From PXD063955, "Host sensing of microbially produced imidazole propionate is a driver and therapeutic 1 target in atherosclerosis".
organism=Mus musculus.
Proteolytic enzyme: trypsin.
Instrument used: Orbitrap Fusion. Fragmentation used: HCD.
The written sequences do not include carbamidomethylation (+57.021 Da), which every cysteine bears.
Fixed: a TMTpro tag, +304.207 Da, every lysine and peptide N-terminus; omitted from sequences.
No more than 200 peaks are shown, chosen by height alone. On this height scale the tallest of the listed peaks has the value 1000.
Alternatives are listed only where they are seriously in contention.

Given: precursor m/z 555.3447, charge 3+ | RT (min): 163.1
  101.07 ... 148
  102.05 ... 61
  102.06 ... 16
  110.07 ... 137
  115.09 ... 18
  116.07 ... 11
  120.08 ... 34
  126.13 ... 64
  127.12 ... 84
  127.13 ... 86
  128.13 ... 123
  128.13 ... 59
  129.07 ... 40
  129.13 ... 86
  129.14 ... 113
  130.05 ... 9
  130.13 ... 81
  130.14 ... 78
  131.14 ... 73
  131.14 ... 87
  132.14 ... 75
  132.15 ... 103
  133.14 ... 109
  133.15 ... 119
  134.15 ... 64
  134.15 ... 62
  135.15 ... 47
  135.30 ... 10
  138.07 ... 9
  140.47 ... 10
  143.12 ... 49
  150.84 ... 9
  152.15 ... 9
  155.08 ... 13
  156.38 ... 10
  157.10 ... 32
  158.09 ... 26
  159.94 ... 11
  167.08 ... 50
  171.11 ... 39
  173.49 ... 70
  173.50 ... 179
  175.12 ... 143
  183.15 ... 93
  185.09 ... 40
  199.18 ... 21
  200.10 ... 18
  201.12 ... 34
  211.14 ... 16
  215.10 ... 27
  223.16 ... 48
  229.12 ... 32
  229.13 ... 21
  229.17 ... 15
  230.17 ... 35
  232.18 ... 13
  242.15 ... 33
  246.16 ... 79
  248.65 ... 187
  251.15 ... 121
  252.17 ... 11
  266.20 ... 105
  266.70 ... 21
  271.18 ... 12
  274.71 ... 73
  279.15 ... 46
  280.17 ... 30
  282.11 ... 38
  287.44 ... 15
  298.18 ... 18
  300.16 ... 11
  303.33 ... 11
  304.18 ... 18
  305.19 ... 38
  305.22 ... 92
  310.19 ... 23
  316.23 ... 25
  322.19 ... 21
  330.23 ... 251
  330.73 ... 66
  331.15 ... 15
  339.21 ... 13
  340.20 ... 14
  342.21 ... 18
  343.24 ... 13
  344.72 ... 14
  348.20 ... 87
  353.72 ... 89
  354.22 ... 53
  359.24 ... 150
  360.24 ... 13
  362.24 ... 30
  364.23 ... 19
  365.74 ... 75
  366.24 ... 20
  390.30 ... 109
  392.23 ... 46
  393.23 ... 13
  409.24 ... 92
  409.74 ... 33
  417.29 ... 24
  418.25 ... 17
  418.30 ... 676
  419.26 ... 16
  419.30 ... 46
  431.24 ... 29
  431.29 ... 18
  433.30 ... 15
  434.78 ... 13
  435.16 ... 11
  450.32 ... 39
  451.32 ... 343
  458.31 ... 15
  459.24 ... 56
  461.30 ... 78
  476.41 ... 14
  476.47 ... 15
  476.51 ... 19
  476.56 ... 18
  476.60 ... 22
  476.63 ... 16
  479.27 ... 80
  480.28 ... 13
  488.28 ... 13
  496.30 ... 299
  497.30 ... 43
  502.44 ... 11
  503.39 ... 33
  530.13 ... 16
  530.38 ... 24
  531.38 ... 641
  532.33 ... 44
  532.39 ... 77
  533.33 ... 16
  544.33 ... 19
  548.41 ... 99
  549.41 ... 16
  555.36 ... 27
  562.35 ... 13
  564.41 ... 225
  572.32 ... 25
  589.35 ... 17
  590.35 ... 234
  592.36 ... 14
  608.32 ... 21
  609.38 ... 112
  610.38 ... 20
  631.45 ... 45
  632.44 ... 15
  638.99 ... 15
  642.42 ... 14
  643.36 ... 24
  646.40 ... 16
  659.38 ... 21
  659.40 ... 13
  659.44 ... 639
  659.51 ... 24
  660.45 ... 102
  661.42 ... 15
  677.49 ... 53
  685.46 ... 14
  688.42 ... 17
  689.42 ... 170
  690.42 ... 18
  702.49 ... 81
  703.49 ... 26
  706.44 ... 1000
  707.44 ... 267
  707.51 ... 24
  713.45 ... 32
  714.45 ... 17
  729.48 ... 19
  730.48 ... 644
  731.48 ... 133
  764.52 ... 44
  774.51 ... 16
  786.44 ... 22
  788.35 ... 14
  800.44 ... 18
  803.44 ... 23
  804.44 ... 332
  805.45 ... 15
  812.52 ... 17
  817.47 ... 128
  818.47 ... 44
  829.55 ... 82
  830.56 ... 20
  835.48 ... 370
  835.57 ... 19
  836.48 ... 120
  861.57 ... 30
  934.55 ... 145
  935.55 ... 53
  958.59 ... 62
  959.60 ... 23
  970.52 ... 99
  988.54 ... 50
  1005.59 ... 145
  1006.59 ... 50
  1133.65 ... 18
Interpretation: LLQAVEPIHLAR - 99%
Formula: C70[13C]7H131N19[15N]2O19
Bond coverage: 11 of 11
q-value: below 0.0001
Source protein: 26S proteasome non-ATPase regulatory subunit 5 (Psmd5, Q8BJY1)
Protein positions: 71-82
Taxon: Mus musculus
Observed mass: 1663.012 Da
Residues the ladder does not order: none
Peak annotations:
101.07 → Imm-Q
102.05 → Imm-E
110.07 → Imm-H
126.13 → reporter ion
127.12 → reporter ion
127.13 → reporter ion
128.13 → reporter ion
128.13 → reporter ion
129.13 → reporter ion
129.14 → reporter ion
130.13 → reporter ion
130.14 → reporter ion
131.14 → reporter ion
131.14 → reporter ion
132.14 → reporter ion
132.15 → reporter ion
133.14 → reporter ion
133.15 → reporter ion
134.15 → reporter ion
134.15 → reporter ion
135.15 → reporter ion
143.12 → int AV-CO
158.09 → y1-NH3
171.11 → int AV
175.12 → y1
183.15 → int PI-CO
200.10 → int QA
201.12 → int VE-CO
211.14 → int PI
223.16 → int IH-CO
229.12 → int VE
229.13 → y2-NH3
242.15 → int LQ
246.16 → y2
248.65 → y4^2
251.15 → int IH
300.16 → int AVE
305.19 → y5^2
305.22 → whole tag
322.19 → int HLA
342.21 → y3-NH3
348.20 → int PIH
353.72 → y6^2
354.22 → y6^2+i
359.24 → y3
360.24 → y3+i
364.23 → int IHL
390.30 → a1
409.24 → y7-H2O^2
409.74 → y7-H2O^2+i
418.30 → b1
419.30 → b1+i
479.27 → y4-NH3
480.28 → y4-NH3+i
496.30 → y4
497.30 → y4+i
503.39 → a2
531.38 → b2
532.33 → int PIHLA
532.39 → b2+i
533.33 → int PIHLA+i
592.36 → y5-NH3
609.38 → y5
610.38 → y5+i
631.45 → a3
642.42 → b3-NH3
659.44 → b3
660.45 → b3+i
689.42 → y6-NH3
690.42 → y6-NH3+i
702.49 → a4
703.49 → a4+i
706.44 → y6
707.44 → y6+i
713.45 → b4-NH3
714.45 → b4-NH3+i
730.48 → b4
731.48 → b4+i
812.52 → b5-NH3
817.47 → y7-H2O
818.47 → y7-H2O+i
829.55 → b5
830.56 → b5+i
835.48 → y7
836.48 → y7+i
934.55 → y8
935.55 → y8+i
958.59 → b6
959.60 → b6+i
1005.59 → y9
1006.59 → y9+i
1133.65 → y10